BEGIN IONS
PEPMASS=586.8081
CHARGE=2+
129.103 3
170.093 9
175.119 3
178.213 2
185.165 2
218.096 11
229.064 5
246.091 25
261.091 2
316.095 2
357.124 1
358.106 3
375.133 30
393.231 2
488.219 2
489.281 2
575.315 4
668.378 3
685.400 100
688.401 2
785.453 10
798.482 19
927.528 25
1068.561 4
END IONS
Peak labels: y1 (175.12); y4 (489.28); y6 (685.40); y7 (798.48); y8 (927.53); b2 (246.09); b3 (375.13); b4 (488.22); y6-NH3 (668.38); b2-NH3 (229.06); b3-H2O (357.12); b3-NH3 (358.11); a2 (218.10); int ME (261.09)
Leading candidate: NMEIPVSNIR
ID confidence: near certain
Not ruled out: -
Modifications: none
Monoisotopic mass: 1171.6019 Da
Error: -0.3 ppm
Backbone bonds with an ion: 5 of 9
Protein's organism: Trichoplusia ni
Neutral mass: 1171.602 Da

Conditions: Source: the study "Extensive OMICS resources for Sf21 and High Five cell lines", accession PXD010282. The study's record names Spodoptera frugiperda and Trichoplusia ni. Sample conditions: strain: High Five; material: cells; extract: tryptic peptides, high pH reversed-phase prefractionated; method: MaxQuant Andromeda peak list, HCD FTMS. Digestion enzyme: trypsin. Fragments with a clear isotope pattern were recalculated as singly charged ions.